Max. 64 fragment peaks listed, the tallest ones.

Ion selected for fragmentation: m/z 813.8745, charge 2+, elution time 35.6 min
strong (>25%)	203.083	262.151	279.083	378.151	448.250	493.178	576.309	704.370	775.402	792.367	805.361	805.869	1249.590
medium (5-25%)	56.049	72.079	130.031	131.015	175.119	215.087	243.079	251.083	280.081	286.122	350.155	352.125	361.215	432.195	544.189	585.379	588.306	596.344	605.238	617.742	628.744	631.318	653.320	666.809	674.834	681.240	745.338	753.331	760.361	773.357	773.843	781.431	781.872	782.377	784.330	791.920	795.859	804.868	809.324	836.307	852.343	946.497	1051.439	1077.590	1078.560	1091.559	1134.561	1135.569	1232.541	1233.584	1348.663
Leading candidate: M[Oxidation]MVDGMK[Carbamyl]AQQSVSR
P(correct): 75%
Also possible: MM[Oxidation]VDGMK[Carbamyl]AQQSVSR 15%
From protein: PHA granule-associated protein PhaP (phaP, I3R9Z2)
Protein positions: 39-52
Protein's organism: Haloferax mediterranei
Measured neutral mass: 1625.734 Da
Peak assignments, taking the likeliest candidate: 175.119 y1; 262.151 y2; 361.215 y3; 448.250 y4; 576.309 y5; 704.370 y6; 775.402 y7; 946.497 y8; 1134.561 y10; 1249.590 y11; 1348.663 y12; 674.834 y12^2; 279.083 b2; 378.151 b3; 493.178 b4; 681.240 b6; 852.343 b7; 1051.439 b9; 350.155 a3; 781.872 precursor-CH4SO^2; 804.868 precursor-H2O^2; 805.361 precursor-NH3^2; 72.079 imm. V; 782.377 precursor-CH4SO^2 13C; 805.869 precursor-NH3^2 13C; 1135.569 y10 13C

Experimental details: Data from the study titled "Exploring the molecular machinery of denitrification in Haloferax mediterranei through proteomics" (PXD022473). This sample is of Haloferax mediterranei ATCC 33500 origin. The sample: strain: R-4 (ATCC 33500); material: membrane fraction (detergent micelles); genotype: wild type; treatment: anaerobic with 50 mM nitrate (denitrifying); time: 6 days anaerobic incubation; medium: 20% salt water with 0.5% yeast extract; extract: Triton X-100 solubilised membrane proteins; method: reversed-phase peptide LC, positive ESI QTOF, Auto MS/MS. Proteins were cut into peptides with trypsin. Fragmentation: CID.